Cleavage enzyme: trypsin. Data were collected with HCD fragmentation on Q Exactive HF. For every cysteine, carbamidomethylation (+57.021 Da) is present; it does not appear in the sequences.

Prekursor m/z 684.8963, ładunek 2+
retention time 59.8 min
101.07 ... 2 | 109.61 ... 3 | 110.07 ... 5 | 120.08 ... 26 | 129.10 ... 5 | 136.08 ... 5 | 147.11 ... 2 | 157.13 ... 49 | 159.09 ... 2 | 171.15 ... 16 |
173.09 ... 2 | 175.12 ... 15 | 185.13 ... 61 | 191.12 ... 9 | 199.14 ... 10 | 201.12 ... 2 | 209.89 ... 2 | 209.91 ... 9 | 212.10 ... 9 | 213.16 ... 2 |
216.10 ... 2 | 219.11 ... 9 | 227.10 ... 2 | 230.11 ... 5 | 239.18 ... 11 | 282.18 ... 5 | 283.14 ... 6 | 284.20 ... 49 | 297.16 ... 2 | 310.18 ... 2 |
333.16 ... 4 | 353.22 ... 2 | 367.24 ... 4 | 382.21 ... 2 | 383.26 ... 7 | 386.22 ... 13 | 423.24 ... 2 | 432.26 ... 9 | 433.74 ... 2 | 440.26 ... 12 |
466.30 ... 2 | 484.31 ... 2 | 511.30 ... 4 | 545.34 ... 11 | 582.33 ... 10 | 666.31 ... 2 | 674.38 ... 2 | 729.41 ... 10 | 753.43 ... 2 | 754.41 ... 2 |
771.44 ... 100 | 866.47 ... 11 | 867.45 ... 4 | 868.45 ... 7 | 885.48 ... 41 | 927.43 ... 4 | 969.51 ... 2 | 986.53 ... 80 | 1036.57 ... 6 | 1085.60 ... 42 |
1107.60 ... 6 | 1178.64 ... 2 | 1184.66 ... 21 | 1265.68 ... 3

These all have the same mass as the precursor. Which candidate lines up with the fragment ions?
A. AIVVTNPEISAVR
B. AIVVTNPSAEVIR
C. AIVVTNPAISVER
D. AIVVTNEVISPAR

Option A.

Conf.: near certain
Fragment ions: [(157.13, "a2+"), (171.15, "internal-VV-CO"), (175.12, "y1+"), (185.13, "b2+"), (199.14, "internal-VV"), (201.12, "internal-VT"), (212.10, "internal-NP"), (213.16, "internal-IV"), (216.10, "internal-TN"), (227.10, "internal-PE"), (284.20, "b3+"), (383.26, "b4+"), (386.22, "y7++"), (432.26, "y4+"), (466.30, "b5-H2O+"), (484.31, "b5+"), (545.34, "y5+"), (674.38, "y6+"), (753.43, "y7-H2O+"), (754.41, "y7-NH3+"), (771.44, "y7+"), (868.45, "y8-NH3+"), (885.48, "y8+"), (969.51, "y9-NH3+"), (986.53, "y9+"), (1085.60, "y10+"), (1184.66, "y11+")]